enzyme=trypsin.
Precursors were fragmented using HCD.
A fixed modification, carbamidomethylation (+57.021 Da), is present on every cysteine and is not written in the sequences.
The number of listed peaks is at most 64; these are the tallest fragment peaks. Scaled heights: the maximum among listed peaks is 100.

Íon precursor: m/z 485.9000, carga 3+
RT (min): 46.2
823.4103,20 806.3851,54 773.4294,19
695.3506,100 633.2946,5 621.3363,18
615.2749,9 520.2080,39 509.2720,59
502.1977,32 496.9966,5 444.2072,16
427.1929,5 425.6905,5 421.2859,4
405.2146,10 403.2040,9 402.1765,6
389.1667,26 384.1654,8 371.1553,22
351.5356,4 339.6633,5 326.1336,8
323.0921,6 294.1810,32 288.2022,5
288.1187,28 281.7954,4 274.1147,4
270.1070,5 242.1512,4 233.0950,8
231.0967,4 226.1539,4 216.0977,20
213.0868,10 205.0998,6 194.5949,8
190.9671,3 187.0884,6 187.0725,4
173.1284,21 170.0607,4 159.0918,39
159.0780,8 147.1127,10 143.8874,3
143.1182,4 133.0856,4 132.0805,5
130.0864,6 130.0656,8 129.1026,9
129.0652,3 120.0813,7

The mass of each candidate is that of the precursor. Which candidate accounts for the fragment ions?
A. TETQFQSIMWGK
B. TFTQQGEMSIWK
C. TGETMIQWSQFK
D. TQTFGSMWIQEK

C

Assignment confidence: probable
Identified fragments:
120.0813	immonium F
129.1026	y1-H2O
130.0864	y1-NH3
147.1127	y1
159.0780	b2
159.0918	immonium W
187.0725	int GE
205.0998	int TM-CO
213.0868	int ET-H2O
216.0977	int SQ
231.0967	int ET
233.0950	int TM
242.1512	int IQ
270.1070	b3-H2O
288.1187	b3
294.1810	y2
339.6633	y5-NH3++
371.1553	b4-H2O
384.1654	int QWS-H2O
389.1667	b4
402.1765	int QWS
403.2040	y6-H2O++
405.2146	y3-NH3
502.1977	b5-H2O
509.2720	y4
520.2080	b5
615.2749	b6-H2O
633.2946	b6
695.3506	y5
806.3851	y6-NH3
823.4103	y6